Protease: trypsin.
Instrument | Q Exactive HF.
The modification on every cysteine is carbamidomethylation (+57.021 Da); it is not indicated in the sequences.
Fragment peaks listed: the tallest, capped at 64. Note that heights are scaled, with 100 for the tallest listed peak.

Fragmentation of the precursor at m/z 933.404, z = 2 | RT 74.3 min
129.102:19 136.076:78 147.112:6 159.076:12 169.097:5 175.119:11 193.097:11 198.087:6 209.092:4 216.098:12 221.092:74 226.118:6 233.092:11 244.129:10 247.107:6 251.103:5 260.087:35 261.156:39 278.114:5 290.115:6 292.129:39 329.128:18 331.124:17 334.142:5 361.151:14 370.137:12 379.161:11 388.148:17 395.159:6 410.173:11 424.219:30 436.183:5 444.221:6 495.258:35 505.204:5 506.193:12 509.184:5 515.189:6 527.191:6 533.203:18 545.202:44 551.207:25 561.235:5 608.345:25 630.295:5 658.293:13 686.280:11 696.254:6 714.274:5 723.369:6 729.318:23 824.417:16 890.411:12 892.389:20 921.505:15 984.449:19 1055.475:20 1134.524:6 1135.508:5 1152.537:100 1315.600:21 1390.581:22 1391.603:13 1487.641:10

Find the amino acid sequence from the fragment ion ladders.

Since the precursor at m/z 933.404 has charge 2+, its neutral mass is 1864.793 Da.

Stepping through the y ions from the C-terminus, beginning from water plus a proton (19.018):
y1 147.112: +128.094 = K
y2 261.156: +114.044 = N
y3 424.219: +163.063 = Y
y4 495.258: +71.039 = A
y5 608.345: +113.087 = L/I
y6 723.369: +115.024 = D
y7 824.417: +101.048 = T
y8 984.449: +160.032 = C(+57.02)
y9 1055.475: +71.026 = A
y10 1152.537: +97.062 = P
y11 1315.600: +163.063 = Y
y13 1487.641: +172.041 = maybe D + G; order not shown
From the final y ion to the whole peptide (MH+): 378.16 = a stretch of undetermined residues

Reading the b ions from the N-terminus, with a proton (1.007) as the start:
b2 221.092: +220.085 = maybe G + Y; order not shown
b3 292.129: +71.037 = A
b4 379.161: +87.032 = S
b5 436.183: +57.022 = G
b6 551.207: +115.024 = D
b7 714.274: +163.067 = Y

Result: [220.085 Da]ASGDYPACTDLAYNK, incomplete where a mass is shown. L stands for leucine or isoleucine, which have the same mass.

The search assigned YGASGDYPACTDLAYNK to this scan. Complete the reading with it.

YG accounts for the 220.085 gap (calc. 220.085).
The peptide's calculated mass is 1864.794 Da.

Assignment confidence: confident, 99%
Explained peaks: 129.102 y1-H2O; 136.076 imm Y; 147.112 y1; 159.076 int AS; 169.097 int PA; 193.097 a2; 198.087 int GAS-H2O; 216.098 int GAS; 221.092 b2; 244.129 y2-NH3; 260.087 int SGD; 261.156 y2; 278.114 int YN; 292.129 b3; 329.128 int PAC; 331.124 int ASGD; 361.151 b4-H2O; 379.161 b4; 424.219 y3; 436.183 b5; 495.258 y4; 533.203 b6-H2O; 545.202 int PACTD; 551.207 b6; 608.345 y5; 686.280 a7; 696.254 b7-H2O; 714.274 b7; 723.369 y6; 824.417 y7; 984.449 y8; 1055.475 y9; 1134.524 y10-H2O; 1135.508 y10-NH3; 1152.537 y10; 1315.600 y11; 1487.641 y13